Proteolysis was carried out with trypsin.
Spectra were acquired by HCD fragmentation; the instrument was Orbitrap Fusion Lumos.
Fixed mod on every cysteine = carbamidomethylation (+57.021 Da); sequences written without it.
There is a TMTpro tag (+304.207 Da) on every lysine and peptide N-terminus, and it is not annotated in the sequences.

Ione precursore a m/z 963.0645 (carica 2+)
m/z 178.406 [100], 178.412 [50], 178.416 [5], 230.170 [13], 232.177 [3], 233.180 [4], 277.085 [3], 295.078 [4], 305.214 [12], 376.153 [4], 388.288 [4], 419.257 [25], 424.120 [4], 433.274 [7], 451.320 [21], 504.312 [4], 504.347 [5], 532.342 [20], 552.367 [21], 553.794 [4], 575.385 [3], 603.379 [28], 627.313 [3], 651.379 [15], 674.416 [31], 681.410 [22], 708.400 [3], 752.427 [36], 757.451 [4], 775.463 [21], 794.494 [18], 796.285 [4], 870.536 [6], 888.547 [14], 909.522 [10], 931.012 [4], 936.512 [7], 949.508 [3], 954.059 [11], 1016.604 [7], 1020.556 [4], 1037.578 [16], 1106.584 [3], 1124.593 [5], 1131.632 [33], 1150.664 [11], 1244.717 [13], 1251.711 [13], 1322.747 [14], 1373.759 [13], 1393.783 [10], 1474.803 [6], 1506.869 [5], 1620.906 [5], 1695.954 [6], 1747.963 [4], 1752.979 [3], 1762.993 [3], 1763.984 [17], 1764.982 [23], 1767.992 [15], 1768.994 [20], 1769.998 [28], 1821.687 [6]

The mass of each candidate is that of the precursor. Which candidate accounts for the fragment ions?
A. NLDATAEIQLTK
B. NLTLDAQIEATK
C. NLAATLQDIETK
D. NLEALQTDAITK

Choose C, NLAATLQDIETK. Matched b and y ions per candidate: 8 for A, 8 for B, 22 for C and 8 for D.

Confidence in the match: 0.99
Peak identities:
- y1, 451.32
- y2, 552.37
- y3, 681.41
- y4, 794.49
- y5, 909.52
- y6, 1037.58
- y7, 1150.66
- y8, 1251.71
- y9, 1322.75
- y10, 1393.78
- y11, 1506.87
- b1, 419.26
- b2, 532.34
- b3, 603.38
- b4, 674.42
- b5, 775.46
- b6, 888.55
- b7, 1016.60
- b8, 1131.63
- b9, 1244.72
- b10, 1373.76
- b11, 1474.80
- y6-NH3, 1020.56
- b5-H2O, 757.45
- b6-H2O, 870.54
- a2, 504.35
- a3, 575.39
- parent-H2O++, 954.06
- whole tag, 305.21